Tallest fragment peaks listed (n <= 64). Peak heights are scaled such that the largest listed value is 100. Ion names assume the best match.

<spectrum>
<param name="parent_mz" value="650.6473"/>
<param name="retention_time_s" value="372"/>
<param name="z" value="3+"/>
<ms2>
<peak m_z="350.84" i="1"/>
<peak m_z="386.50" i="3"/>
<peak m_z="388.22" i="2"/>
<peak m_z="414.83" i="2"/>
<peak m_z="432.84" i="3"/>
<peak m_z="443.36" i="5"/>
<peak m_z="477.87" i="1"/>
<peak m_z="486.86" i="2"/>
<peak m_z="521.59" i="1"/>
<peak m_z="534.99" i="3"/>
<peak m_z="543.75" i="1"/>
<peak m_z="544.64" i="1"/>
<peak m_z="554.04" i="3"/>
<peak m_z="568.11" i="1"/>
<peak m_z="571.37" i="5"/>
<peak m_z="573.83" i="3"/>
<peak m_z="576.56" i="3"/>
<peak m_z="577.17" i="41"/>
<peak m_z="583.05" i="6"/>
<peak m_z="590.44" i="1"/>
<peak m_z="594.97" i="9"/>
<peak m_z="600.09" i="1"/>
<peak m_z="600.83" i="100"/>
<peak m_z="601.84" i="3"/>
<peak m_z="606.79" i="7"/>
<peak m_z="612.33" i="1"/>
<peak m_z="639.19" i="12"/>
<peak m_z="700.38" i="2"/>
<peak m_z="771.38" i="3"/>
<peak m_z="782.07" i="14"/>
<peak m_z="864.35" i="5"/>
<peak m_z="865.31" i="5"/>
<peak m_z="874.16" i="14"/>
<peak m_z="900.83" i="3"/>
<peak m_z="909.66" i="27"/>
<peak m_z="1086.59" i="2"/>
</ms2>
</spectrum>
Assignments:
388.22 → y4
432.84 → y9^2
486.86 → b9^2
639.19 → y6
700.38 → b5
771.38 → b6
782.07 → b15^2
864.35 → y9
874.16 → b17^2
909.66 → b18^2
1086.59 → b10
Candidate peptides: {"[TMT6plex]-GAQDVAGGSNPGAHNPSAN": 0.90}
Modified residues: a TMT 6/10/11-plex tag on the N-terminus; Elemental formula: C76[13C]4H125N26[15N]O30; Calculated mass: 1948.9190 Da; Mass error: +0.5 ppm; Bonds covered: 8 of 18; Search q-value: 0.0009; Organism: Homo sapiens; Peptide ends: one end was not made by the enzyme; Residues whose order the peaks leave open: G1-V5, G7-S9, P11-A13, H14-N15, P16-S17

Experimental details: Species of origin: Homo sapiens. Experimental condition: material: cells (streptavidin-enriched proximity-labeled proteins); genotype: doxycycline-inducible AT1R-APEX overexpression; extract: biotin-streptavidin enrichment; method: TMT multiplexed labeling, Orbitrap. Protease used: trypsin. The fragmentation method was CID. Low-resolution MS/MS; allow 0.5 m/z on fragment masses.